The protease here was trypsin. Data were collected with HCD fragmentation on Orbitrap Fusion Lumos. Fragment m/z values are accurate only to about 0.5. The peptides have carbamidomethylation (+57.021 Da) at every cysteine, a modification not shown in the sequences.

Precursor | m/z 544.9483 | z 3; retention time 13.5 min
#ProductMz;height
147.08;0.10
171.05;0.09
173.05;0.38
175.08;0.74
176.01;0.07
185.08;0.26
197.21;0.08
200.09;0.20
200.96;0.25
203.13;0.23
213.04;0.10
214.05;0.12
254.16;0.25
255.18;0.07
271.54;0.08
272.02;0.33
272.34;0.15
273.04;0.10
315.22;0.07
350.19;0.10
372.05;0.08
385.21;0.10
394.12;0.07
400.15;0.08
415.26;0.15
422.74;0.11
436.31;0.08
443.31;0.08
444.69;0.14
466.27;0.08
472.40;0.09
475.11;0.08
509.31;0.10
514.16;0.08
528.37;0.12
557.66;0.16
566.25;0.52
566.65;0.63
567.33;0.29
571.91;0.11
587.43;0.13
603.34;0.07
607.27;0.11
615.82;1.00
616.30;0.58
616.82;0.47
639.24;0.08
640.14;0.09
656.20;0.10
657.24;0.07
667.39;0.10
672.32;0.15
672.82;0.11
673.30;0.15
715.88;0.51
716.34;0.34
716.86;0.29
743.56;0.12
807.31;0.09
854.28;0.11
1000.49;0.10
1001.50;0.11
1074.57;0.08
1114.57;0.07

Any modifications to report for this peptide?
Negative.

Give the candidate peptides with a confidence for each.
DSSLVNEQSQITRR (near certain, 99%)

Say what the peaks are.
615.82 y10^2
175.08 y1
566.65 y9^2
616.30 b6
715.88 y12^2
272.02 b3-H2O
185.08 b2-H2O
203.13 b2
673.30 y5
415.26 y3-NH3
672.32 y11^2
444.69 y7^2
528.37 y4-NH3
385.21 b4-H2O
509.31 y8^2
1114.57 y9-NH3